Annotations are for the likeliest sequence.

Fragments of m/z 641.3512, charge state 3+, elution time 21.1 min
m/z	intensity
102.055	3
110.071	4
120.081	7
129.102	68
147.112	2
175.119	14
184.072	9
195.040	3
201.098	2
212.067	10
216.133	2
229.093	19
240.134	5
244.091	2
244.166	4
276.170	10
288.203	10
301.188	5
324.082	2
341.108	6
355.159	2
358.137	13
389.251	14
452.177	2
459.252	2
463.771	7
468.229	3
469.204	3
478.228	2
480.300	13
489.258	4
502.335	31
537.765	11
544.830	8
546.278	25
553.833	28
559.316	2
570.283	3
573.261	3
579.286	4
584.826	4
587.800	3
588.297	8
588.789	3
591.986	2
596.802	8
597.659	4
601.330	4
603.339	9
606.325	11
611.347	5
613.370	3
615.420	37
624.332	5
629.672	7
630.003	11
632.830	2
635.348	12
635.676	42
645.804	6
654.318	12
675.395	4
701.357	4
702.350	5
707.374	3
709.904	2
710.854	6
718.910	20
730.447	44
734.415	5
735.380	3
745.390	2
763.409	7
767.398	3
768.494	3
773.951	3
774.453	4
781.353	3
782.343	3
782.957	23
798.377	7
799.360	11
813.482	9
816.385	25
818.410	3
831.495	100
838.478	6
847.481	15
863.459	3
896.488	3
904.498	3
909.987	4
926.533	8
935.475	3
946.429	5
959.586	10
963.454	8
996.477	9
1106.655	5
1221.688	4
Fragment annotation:
m/z 831.495: y7
m/z 730.447: y6
m/z 635.676: parent-17^3
m/z 615.420: y5
m/z 502.335: y4
m/z 553.833: y9^2
m/z 816.385: b7
m/z 546.278: b9^2
m/z 782.957: y13^2
m/z 718.910: y12^2
m/z 229.093: b2
m/z 847.481: y14^2
m/z 389.251: y3
m/z 175.119: y1
m/z 358.137: b3
m/z 480.300: y8^2
m/z 635.348: parent-18^3
m/z 654.318: b11^2
m/z 799.360: b7-17
m/z 537.765: b9-17^2
m/z 276.170: internal FK
m/z 212.067: b2-17
m/z 288.203: y2
m/z 959.586: y8
m/z 603.339: y15^3
m/z 813.482: y7-18
m/z 963.454: b8
m/z 596.802: b10^2
m/z 544.830: y9-18^2
m/z 798.377: b7-18
m/z 120.081: Imm-F
m/z 645.804: b11-17^2
m/z 838.478: y14-18^2
m/z 341.108: b3-17
m/z 710.854: b12^2
m/z 1106.655: y9
m/z 946.429: b8-17
m/z 611.347: y10^2
m/z 702.350: b12-17^2
m/z 675.395: y11^2
m/z 701.357: b6
m/z 1221.688: y10
m/z 774.453: y13-18^2 13C
m/z 469.204: b4-17
m/z 904.498: y15^2
m/z 102.055: Imm-E
m/z 573.261: b5
m/z 773.951: y13-18^2
m/z 767.398: b13^2
m/z 587.800: b10-18^2
m/z 478.228: internal SKDF
m/z 201.098: a2
m/z 709.904: y12-18^2
m/z 216.133: internal KS
m/z 244.091: internal NE
Candidates:
1. NNEKSKDFKTDILTIR (confident, 99%)
Mods: none
Calculated monoisotopic mass: 1921.0269 Da
Precursor error: +2.5 ppm
Matched intensity: 73%
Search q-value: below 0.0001
Species: Akkermansia muciniphila
Measured neutral mass: 1921.032 Da
Residues whose order the peaks leave open: none

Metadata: The sample material stems from Akkermansia muciniphila ATCC BAA-835. Sample conditions: strain: MucT (ATCC BAA-835); material: cells; medium: basal medium; treatment: vehicle control; time: 21 h. The proteins underwent trypsin digestion. Tandem mass spectra were obtained on Orbitrap Exploris 480 by means of HCD fragmentation.